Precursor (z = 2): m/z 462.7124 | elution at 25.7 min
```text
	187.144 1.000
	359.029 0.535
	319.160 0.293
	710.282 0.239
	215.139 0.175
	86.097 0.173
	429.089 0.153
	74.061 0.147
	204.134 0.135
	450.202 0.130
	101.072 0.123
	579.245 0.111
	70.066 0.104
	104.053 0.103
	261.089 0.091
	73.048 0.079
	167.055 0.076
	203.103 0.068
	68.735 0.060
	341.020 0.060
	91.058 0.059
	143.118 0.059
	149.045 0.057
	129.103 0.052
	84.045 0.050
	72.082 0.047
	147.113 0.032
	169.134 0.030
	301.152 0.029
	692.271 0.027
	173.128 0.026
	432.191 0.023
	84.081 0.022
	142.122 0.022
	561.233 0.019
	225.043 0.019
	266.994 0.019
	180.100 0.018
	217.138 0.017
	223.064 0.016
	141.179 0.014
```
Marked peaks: y1 +K (147.113); y2 +G (204.134); y3 +N(deam) (319.160); y4 +M (450.202); y5 +E (579.245); y6 +M (710.282); b2 +TL (215.139); y1-H2O (129.103); y3-H2O (301.152); y4-H2O (432.191); y5-H2O (561.233); y6-H2O (692.271); a1 (74.061); a2 (187.144); internal ME (261.089); E-H2O immonium (84.045); K-NH3 immonium (84.081); L/I immonium (86.097); M immonium (104.053)
Best hit: TLMEMN(deam)GK
ID confidence: almost certain
Monoisotopic mass: 923.4092 Da; Mass error: +1.1 ppm; Backbone bonds with an ion: 6 of 7; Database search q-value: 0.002

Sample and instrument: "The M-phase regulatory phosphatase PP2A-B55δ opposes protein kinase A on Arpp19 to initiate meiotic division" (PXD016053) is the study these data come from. Material from Xenopus laevis was analysed. Protein cleavage by trypsin. MS instrument: Q Exactive Plus.